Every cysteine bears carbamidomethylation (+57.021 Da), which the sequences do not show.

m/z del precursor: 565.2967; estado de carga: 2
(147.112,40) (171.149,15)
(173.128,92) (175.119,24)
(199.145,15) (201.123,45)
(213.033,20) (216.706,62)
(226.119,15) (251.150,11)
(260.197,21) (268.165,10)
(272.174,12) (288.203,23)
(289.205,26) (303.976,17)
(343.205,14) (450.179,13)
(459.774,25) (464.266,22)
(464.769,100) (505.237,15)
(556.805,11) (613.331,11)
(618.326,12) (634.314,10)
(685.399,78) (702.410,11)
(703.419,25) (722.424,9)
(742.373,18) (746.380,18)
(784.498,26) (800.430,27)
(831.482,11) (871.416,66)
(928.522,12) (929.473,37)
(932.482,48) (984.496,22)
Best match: SLEDPSQVVR - 0.90
Elemental formula: C47H80N14O18
Precursor mass error: +1.2 ppm
Bond coverage: 4 of 9
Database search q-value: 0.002
Taxon: Bos taurus
Annotated peaks:
y1	175.119
y6	685.399
y6++	343.205
y7	800.430
y8	929.473
b2	201.123
a2	173.128
Likely co-fragmented peptide: REDLVEEIK, charge 2, m/z 565.81; its peaks: y1 147.112, y2 260.197, b5 613.331, b6 742.373, b7 871.416, b8 984.496

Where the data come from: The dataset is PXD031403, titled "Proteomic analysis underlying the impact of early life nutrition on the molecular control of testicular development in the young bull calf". organism=Bos taurus. Sample conditions: material: testes parenchyma. The digestion used trypsin. Instrument and fragmentation method: Q Exactive, HCD.